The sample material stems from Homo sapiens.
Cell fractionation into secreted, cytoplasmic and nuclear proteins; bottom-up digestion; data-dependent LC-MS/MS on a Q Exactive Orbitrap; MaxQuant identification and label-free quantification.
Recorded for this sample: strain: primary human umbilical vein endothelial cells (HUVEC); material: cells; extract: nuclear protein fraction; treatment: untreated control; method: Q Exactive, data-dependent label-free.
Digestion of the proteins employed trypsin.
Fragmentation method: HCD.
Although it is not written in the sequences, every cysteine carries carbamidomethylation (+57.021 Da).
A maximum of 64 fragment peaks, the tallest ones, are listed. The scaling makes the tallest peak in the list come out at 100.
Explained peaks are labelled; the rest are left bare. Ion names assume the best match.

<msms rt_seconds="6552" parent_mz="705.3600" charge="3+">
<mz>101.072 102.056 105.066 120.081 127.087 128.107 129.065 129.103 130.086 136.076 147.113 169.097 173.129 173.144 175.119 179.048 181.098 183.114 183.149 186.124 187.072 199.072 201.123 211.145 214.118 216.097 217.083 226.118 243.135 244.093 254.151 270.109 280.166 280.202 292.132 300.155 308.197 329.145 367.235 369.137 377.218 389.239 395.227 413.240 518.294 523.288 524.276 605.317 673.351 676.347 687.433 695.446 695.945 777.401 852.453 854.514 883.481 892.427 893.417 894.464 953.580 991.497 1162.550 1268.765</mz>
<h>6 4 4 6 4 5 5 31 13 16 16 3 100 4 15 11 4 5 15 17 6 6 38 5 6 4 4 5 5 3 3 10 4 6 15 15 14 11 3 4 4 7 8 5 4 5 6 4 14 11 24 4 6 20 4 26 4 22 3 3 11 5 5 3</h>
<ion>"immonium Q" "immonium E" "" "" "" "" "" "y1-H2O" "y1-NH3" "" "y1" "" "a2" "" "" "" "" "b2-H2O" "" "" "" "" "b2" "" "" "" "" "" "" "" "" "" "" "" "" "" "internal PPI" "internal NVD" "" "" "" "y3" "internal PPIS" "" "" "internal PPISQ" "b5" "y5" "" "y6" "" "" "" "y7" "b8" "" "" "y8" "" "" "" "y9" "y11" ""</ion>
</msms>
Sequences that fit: {"TVEPPISQVGNVDTASELEK picked at isotope +1": 0.90}
PTMs: none | Formula: C90H149N23O35 | Theoretical neutral mass: 2112.0586 Da | Share of listed intensity explained: 51% | Bonds covered: 11 of 19 | Source protein: SR-related and CTD-associated factor 4 (SCAF4, O95104) | Protein positions: 1092-1111 | Taxon: Homo sapiens | Neutral mass: 2113.058 Da (M+1 peak) | Order taken from the database: T1-V2, E3-P5, I6-Q8, G10-N11, S16-E17, L18-E19